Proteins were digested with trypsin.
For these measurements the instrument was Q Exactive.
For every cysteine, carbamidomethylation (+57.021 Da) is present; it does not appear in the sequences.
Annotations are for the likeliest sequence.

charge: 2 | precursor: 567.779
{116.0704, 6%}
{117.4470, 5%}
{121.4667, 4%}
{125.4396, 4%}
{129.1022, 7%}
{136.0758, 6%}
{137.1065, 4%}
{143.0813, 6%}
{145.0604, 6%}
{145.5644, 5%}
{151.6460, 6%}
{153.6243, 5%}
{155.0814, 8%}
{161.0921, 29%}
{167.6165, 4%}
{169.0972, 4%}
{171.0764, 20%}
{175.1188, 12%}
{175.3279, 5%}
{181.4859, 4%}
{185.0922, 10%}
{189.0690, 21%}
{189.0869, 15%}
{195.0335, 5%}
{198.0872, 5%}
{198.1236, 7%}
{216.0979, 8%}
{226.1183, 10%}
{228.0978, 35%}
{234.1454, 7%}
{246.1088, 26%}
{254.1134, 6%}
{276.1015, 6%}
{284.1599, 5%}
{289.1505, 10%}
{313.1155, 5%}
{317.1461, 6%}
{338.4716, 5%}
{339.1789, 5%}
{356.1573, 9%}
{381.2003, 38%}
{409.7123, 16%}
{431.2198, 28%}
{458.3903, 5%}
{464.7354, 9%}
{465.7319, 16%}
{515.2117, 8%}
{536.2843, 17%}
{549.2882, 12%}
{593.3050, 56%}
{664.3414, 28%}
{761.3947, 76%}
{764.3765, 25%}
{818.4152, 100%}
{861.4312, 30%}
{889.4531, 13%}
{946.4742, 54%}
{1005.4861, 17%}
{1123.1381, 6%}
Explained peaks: 175.1188 [y1]; 536.2843 [y4]; 593.3050 [y5]; 664.3414 [y6]; 761.3947 [y7]; 381.2003 [y7++]; 818.4152 [y8]; 409.7123 [y8++]; 889.4531 [y9]; 946.4742 [y10]; 189.0869 [b2]; 246.1088 [b3]; 317.1461 [b4]; 464.7354 [y10-H2O++]; 171.0764 [b2-H2O]; 228.0978 [b3-H2O]; 356.1573 [b5-H2O]; 161.0921 [a2]; 289.1505 [a4]; 145.0604 [int. SG]; 155.0814 [int. GP]; 169.0972 [int. PA]; 198.0872 [int. SGA-H2O]; 216.0979 [int. SGA]; 226.1183 [int. AGP]; 136.0758 [imm(Y)]
Matches: {"TSGAGPAGPYTR": "99%"}
PTMs: none | Elemental formula: C48H75N15O17 | Calculated monoisotopic mass: 1133.5465 Da | Bonds covered: 8 of 11 | Peptide ends: one end was not made by the enzyme | Order not fixed by the main ion series: T1-S2, P9-T11